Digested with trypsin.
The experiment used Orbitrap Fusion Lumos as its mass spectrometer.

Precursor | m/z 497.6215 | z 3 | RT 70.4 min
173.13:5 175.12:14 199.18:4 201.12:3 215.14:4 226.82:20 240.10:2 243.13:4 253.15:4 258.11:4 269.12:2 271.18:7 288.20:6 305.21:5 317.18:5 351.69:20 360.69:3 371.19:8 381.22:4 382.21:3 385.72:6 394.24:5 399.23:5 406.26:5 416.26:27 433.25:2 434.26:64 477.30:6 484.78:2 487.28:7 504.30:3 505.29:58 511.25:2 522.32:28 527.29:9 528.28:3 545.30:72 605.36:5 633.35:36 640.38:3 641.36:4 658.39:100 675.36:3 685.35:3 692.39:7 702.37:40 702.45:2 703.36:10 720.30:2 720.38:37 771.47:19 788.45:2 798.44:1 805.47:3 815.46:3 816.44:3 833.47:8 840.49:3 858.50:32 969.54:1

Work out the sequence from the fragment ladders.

The precursor m/z of 497.6215 at charge 3+ translates to a neutral mass of 1489.843 Da.

Starting from water plus a proton (19.018), the y series reads from the C-terminus:
y1 175.12: +156.10 = R
y2 288.20: +113.08 = L/I
y3 416.26: +128.06 = Q
y4 545.30: +129.04 = E
y5 658.39: +113.09 = L/I
y6 771.47: +113.08 = L/I
y7 858.50: +87.03 = S
Last y ion to MH+: 632.35 = an open gap

We read the b series from the N-terminus, starting from a proton (1.007):
b1 434.26: +433.25 = E with the terminal +304.21
b2 505.29: +71.03 = A
b3 633.35: +128.06 = Q
b4 720.38: +87.03 = S
b5 833.47: +113.09 = L/I

It matches (tmtpro)-EAQSLLEQIR, which is 1489.842 Da by calculation. Note that the steps do not separate L from I.

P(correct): 99%
Fragment assignments: y5 = 658.39, y4 = 545.30, b1 = 434.26, b2 = 505.29, b4-H2O = 702.37, b4 = 720.38, b3 = 633.35, y7 = 858.50, y3 = 416.26, y6 = 771.47, y1 = 175.12, y4-H2O = 527.29, b5 = 833.47, int LEQ = 371.19, y2-NH3 = 271.18, b2-H2O = 487.28, a4 = 692.39, y2 = 288.20, a2 = 477.30, int SL-CO = 173.13, a1 = 406.26, a3 = 605.36, y3-NH3 = 399.23, cleaved tag = 305.21, y5-NH3 = 641.36, int LE = 243.13, int LE-CO = 215.14, int EQ = 258.11, b5-H2O = 815.46, y4-NH3 = 528.28, a5 = 805.47, int SL = 201.12, b5-NH3 = 816.44, y5-H2O = 640.38, y7-H2O = 840.49, int EQ-H2O = 240.10, y8-H2O^2+ = 484.78, y8-NH3 = 969.54